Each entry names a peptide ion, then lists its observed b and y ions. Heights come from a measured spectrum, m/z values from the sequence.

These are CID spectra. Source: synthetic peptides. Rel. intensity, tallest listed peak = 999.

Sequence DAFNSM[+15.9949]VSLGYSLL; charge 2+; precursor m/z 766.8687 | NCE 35
```text
[752.4189,999] y7+;
[981.4346,734] b9+;
[552.3028,663] y5+;
[1201.5194,517] b11+;
[665.3868,464] y6+;
[781.3185,436] b7+;
[851.4873,413] y8+;
[682.2501,263] b6+;
[1288.5514,206] b12+;
[868.3505,172] b8+;
[1085.5547,154] y10+;
[332.2180,151] y3+;
[1199.5977,131] y11+;
[998.5227,128] y9+;
[1038.4561,127] b10+;
[495.2813,97] y4+;
[535.2147,96] b5+;
[448.1827,94] b4+;
[334.1397,62] b3+;
[245.1860,47] y2+;
[1401.6355,19] b13+;
[1346.6660,7] y12+
```

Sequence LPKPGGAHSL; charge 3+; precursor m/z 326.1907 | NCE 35
```text
[432.2403,999] y9++;
[423.2350,85] b9++;
[638.3256,37] y7+;
[383.7140,31] y8++;
[379.7190,27] b8++;
[311.1896,23] b7++;
[219.1339,17] y2+;
[211.1441,5] b2+;
[132.1019,4] y1+;
[319.6665,3] y7++;
[621.3719,2] b7+;
[339.2391,1] b3+;
[242.6293,1] y5++;
[541.2729,1] y6+;
[484.2514,1] y5+;
[247.1603,1] b5++;
[356.1928,1] y3+;
[427.2299,1] y4+;
[110.0706,1] imm. H;
[493.3133,1] b5+;
[275.6710,1] b6++;
[436.2918,1] b4+;
[271.1401,1] y6++;
[214.1186,1] y4++;
[550.3348,1] b6+;
[766.4206,1] y8+;
[170.1232,1] b3++
```

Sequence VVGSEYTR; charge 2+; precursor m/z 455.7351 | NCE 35
```text
[712.3260,999] y6+;
[199.1441,329] b2+;
[439.2299,56] y3+;
[568.2725,51] y4+;
[406.2009,44] y7++;
[655.3046,42] y5+;
[811.3945,40] y7+;
[256.1656,23] b3+;
[472.2402,22] b5+;
[343.1976,20] b4+;
[276.1666,15] y2+;
[175.1190,7] y1+;
[635.3035,6] b6+;
[736.3512,6] b7+;
[356.6667,6] y6++;
[328.1559,1] y5++;
[284.6399,1] y4++
```

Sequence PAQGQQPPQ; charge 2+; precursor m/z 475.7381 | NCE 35
```text
[341.1819,999] y3+;
[610.2944,958] b6+;
[469.2405,142] y4+;
[482.2358,83] b5+;
[244.1292,61] y2+;
[297.1557,52] b3+;
[654.3206,29] y6+;
[707.3471,29] b7+;
[354.1772,22] b4+;
[597.2991,7] y5+;
[169.0972,6] b2+;
[782.3792,5] y7+;
[804.3999,3] b8+;
[147.0764,2] y1+;
[853.4163,1] y8+
```